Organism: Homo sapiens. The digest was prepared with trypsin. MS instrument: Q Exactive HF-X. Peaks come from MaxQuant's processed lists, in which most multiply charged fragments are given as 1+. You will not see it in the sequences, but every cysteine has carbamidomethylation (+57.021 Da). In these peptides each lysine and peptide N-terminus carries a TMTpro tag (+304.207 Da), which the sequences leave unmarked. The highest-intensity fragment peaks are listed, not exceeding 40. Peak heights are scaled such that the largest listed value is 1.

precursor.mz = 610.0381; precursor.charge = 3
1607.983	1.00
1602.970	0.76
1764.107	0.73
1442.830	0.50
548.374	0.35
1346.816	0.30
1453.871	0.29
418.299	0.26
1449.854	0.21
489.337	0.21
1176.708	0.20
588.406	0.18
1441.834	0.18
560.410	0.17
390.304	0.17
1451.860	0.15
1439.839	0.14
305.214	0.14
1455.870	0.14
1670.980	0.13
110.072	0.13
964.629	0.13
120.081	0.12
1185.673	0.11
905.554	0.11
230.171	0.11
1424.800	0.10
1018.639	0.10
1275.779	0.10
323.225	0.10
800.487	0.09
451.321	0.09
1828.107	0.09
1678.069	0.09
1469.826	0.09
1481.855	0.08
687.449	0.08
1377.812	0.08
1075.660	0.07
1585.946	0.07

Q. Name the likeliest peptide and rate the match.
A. IAVM(+15.99)ELFRPK
Confidence: 99%
Other candidates: none close

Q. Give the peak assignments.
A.
120.08 → Imm-F
305.21 → tag ion
390.30 → a1
418.30 → b1
451.32 → y1
489.34 → b2
548.37 → y2
560.41 → a3
588.41 → b3
687.45 → y3-NH3
800.49 → b5-CH4SO
964.63 → y5
1075.66 → y6-H2O
1176.71 → y7-CH4SO
1275.78 → y8-CH4SO
1346.82 → y9-CH4SO
1828.11 → precursor

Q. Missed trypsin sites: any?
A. None were missed.